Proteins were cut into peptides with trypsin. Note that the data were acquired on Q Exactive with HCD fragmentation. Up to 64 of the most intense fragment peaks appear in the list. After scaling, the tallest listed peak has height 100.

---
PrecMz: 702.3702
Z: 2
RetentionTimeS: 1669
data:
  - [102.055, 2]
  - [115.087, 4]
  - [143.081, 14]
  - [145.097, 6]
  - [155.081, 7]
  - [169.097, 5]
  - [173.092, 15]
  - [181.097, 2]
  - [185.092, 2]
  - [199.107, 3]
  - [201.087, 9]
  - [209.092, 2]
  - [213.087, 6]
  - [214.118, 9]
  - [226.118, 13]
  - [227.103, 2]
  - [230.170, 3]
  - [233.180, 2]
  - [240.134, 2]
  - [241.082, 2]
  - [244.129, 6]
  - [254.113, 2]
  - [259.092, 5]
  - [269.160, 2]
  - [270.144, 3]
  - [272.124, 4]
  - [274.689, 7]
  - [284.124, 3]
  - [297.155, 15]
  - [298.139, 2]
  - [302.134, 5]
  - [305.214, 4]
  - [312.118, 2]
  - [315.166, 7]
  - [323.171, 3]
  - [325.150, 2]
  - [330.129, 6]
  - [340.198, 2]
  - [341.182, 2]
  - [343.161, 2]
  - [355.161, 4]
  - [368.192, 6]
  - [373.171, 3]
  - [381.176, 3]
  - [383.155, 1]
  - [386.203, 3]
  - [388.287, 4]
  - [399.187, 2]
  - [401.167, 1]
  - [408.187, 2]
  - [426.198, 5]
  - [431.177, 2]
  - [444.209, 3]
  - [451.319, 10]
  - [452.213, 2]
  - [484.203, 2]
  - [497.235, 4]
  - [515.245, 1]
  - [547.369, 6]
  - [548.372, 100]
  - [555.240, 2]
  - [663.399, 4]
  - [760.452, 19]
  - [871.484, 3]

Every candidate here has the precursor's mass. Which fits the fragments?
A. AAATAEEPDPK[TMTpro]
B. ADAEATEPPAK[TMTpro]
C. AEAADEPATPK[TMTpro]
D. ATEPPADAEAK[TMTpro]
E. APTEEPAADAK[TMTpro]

A
Per candidate, the matched b and y ions number 9 for A, 1 for B, 5 for C, 4 for D and 4 for E.

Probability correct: 99%
Explained peaks: 102.055: imm E, 115.087: a2, 143.081: b2, 145.097: internal-AT-CO, 155.081: internal-AT-H2O, 173.092: internal-AT, 185.092: internal-PD-CO, 199.107: internal-EP-CO, 201.087: internal-AE, 209.092: internal-EP-H2O, 213.087: internal-PD, 214.118: b3, 226.118: internal-AAT-H2O, 227.103: internal-EP, 241.082: internal-EE-H2O, 244.129: internal-AAT, 259.092: internal-EE, 284.124: internal-TAE-H2O, 297.155: b4-H2O, 302.134: internal-TAE, 305.214: cleaved tag, 312.118: internal-AEE-H2O, 315.166: b4, 330.129: internal-AEE, 368.192: b5-H2O, 373.171: internal-ATAE, 386.203: b5, 431.177: internal-TAEE, 451.319: y1, 497.235: b6-H2O, 515.245: b6, 548.372: y2, 663.399: y3, 760.452: y4, 871.484: y5-H2O